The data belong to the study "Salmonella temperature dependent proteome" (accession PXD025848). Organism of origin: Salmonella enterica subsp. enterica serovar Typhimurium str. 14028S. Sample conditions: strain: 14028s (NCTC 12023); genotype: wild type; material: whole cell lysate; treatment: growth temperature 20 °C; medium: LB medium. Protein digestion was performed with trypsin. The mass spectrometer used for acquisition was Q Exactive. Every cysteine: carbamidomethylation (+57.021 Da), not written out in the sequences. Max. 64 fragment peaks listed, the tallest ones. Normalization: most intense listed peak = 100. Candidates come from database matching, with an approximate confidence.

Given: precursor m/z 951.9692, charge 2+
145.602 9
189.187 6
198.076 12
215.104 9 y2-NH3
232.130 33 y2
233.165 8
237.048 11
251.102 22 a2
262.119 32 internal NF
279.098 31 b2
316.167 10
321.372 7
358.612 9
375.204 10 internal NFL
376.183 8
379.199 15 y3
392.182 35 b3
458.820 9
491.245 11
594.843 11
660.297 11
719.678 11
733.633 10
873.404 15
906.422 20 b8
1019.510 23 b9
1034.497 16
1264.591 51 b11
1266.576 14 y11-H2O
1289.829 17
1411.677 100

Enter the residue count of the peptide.
Residues: 16.

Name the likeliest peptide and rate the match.
1. DYIVKDGDIMNFLFNV, 0.99

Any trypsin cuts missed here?
1, located after K5.